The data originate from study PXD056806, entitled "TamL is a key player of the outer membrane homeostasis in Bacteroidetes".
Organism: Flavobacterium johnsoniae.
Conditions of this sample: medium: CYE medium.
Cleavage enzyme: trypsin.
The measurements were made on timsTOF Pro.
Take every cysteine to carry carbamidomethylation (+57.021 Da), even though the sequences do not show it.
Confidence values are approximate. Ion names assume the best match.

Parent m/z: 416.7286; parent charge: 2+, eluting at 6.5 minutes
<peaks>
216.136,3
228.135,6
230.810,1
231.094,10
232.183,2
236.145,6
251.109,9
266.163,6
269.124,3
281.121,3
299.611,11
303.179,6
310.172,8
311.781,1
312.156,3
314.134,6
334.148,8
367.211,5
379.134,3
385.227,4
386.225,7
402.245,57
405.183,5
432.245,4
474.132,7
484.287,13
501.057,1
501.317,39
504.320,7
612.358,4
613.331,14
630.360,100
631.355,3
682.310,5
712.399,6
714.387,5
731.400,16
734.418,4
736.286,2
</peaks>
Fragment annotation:
- 303.179: y2+ +QR
- 402.245: y3+ +V
- 501.317: y4+ +V
- 630.360: y5+ +E
- 484.287: y4-NH3+
- 613.331: y5-NH3+
- 714.387: y6-NH3+
- 314.134: b3-H2O+
- 228.135: VQ internal
Candidate: TTEVVQR
Chance of being right: 99%
Other contenders: n/a
Formula: C34H61N11O13; Theoretical neutral mass: 831.4450 Da; Intensity explained: 61%; Bond coverage: 4 of 6; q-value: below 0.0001; Measured neutral mass: 831.443 Da; Order not fixed by the main ion series: Q6-R7